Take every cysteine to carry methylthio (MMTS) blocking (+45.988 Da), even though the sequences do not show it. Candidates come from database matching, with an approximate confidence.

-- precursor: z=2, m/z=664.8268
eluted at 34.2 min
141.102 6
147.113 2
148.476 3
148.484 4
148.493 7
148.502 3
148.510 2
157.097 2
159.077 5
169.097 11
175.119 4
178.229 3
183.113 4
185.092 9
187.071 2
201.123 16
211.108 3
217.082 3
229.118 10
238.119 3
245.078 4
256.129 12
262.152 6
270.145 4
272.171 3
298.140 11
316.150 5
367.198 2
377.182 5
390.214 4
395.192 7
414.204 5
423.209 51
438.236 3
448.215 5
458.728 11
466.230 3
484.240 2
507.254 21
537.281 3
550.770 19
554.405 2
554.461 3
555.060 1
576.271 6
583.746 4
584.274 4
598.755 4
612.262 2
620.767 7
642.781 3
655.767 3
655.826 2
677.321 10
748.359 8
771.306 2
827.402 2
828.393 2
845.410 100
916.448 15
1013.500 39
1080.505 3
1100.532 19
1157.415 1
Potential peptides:
1. EVSPAPATQGESR | 0.99
Modified residues: none | Precursor error: +1.7 ppm | Intensity explained: 83% | Protein match: PHD and RING finger domain-containing protein 1 (Phrf1, A6H619) | Location: 1199-1211 | Organism: Mus musculus | Precursor neutral mass: 1327.639 Da
Ion assignments:
  141.102 PA-CO internal
  157.097 SP-CO internal
  159.077 GE-CO internal
  169.097 PA internal
  175.119 y1
  185.092 SP internal
  187.071 GE internal
  201.123 a2
  211.108 b2-H2O
  217.082 ES internal
  229.118 b2
  238.119 SPA-H2O internal
  256.129 SPA internal
  262.152 y2
  270.145 PAT internal
  298.140 b3-H2O
  316.150 b3
  395.192 b4-H2O
  414.204 y8-H2O++
  423.209 y8++
  438.236 PAPAT internal
  448.215 y4
  458.728 y9++
  466.230 b5-H2O
  484.240 b5
  507.254 y10++
  550.770 y11++
  576.271 y5
  655.826 precursor-H2O++
  677.321 y6
  748.359 y7
  827.402 y8-H2O
  845.410 y8
  916.448 y9
  1013.500 y10
  1100.532 y11

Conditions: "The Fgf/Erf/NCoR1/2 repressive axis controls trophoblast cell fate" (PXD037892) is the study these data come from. Source organism: Mus musculus. For digestion, trypsin was used. Acquired with HCD fragmentation.